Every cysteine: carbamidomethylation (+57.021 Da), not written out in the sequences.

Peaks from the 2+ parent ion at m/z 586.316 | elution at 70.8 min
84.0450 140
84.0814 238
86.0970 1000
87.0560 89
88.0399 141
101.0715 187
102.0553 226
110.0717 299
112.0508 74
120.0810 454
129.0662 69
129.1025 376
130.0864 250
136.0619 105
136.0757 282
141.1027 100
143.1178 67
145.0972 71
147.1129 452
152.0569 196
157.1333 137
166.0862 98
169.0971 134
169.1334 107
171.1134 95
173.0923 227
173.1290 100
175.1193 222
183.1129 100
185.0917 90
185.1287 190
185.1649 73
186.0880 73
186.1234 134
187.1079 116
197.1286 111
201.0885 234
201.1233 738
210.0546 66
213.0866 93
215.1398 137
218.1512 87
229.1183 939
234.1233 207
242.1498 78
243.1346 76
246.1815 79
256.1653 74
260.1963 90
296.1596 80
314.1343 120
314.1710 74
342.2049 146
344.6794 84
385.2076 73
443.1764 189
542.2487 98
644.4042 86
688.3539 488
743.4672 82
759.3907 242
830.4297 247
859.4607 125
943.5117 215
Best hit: VELAAPTDEVK (prob. 99%)
Calculated mass: 1170.6132 Da | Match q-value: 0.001 | From protein: Bestrophin homolog 17 (best-17, Q22566) | Location: 363-373 | Species: Caenorhabditis elegans | Residues whose order the peaks leave open: V1-E2, P6-E9
Labelled peaks:
immonium L/I	86.0970
b2	229.1183
a2	201.1233
y6	688.3539
y1	147.1129
y1-H2O	129.1025
y1-NH3	130.0864
y8	830.4297
y7	759.3907
immonium K-NH3	84.0814
immonium E	102.0553
y9	943.5117
int LA	185.1287
int PTDE	443.1764
b3	342.2049
immonium D	88.0399
immonium E-H2O	84.0450
int LA-CO	157.1333
int EL-CO	215.1398
int AP	169.0971
int PTD	314.1343
int AP-CO	141.1027
int PTDEV	542.2487
y6(2+)	344.6794
int ELA-H2O	296.1596
y2	246.1815
int EL	243.1346
int ELA	314.1710
int LAA	256.1653
int ELAA	385.2076

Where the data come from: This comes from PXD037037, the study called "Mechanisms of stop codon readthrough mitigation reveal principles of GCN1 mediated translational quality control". Organisms in this study: Caenorhabditis elegans and Homo sapiens. The proteins underwent trypsin digestion. Tandem mass spectra were obtained on Q Exactive HF by means of HCD fragmentation.